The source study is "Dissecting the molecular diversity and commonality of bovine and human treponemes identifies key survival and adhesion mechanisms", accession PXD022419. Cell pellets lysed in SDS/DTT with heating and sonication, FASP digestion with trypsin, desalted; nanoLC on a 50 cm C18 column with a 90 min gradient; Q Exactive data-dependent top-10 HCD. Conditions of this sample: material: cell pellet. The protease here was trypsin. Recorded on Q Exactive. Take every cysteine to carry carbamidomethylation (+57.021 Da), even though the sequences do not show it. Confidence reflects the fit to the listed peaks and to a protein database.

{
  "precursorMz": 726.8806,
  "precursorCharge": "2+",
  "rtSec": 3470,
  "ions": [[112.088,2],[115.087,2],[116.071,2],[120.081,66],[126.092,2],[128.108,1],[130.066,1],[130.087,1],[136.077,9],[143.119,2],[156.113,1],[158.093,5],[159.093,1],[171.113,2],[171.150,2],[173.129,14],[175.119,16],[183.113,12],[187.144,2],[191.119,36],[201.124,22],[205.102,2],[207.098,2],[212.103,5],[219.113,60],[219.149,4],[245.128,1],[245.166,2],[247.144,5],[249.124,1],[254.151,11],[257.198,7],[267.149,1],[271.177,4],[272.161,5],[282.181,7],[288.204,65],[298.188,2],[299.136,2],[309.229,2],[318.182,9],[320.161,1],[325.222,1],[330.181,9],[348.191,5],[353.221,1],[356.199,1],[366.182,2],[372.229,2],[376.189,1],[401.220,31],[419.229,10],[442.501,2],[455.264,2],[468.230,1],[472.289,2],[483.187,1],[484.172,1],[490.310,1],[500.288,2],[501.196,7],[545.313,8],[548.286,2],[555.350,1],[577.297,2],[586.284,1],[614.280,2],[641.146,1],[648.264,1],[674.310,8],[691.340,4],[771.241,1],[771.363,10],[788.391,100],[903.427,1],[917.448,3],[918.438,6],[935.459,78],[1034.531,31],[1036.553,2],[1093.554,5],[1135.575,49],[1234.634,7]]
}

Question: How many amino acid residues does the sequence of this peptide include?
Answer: Its length is 13 residues.

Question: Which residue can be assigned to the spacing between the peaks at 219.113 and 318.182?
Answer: A gap of 99.069 fits valine (V), residue mass 99.068.

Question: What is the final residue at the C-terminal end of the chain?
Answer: R (arginine).

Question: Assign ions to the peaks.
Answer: {"y1 +R": 175.119, "y2 +L": 288.204, "y5 +SSD": 577.297, "y6 +N": 691.340, "y7 +P": 788.391, "y8 +F": 935.459, "y8(2+)": 468.230, "y9 +V": 1034.531, "y10 +T": 1135.575, "y11 +V": 1234.634, "b2 +FA": 219.113, "b3 +V": 318.182, "b4 +T": 419.229, "y1-17": 158.093, "y2-17": 271.177, "y6-17": 674.310, "y7-17": 771.363, "y8-18": 917.448, "y8-17": 918.438, "b4-18": 401.220, "b5-18": 500.288, "a2": 191.119, "int(AV-28)": 143.119, "int(AV)": 171.113, "int(VT-28)": 173.129, "int(VT-18)": 183.113, "int(VT)": 201.124, "int(PN)": 212.103, "int(VF-28)": 219.149, "int(FP)": 245.128, "int(VF)": 247.144, "int(AVT-18)": 254.151, "int(AVT)": 272.161, "int(PNS)": 299.136, "int(TVF-18)": 330.181, "int(TVF)": 348.191, "int(PNSSD)": 501.196, "int(PNSSDL)": 614.280, "immonium R-17": 112.088, "immonium F": 120.081}

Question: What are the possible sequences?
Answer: FAVTVFPNSSDLR - 99%

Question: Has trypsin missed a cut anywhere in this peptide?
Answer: Zero.

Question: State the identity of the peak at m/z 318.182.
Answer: m/z 318.182 is labelled b3, which refers to the first 3 residues (FAV), charge 1+.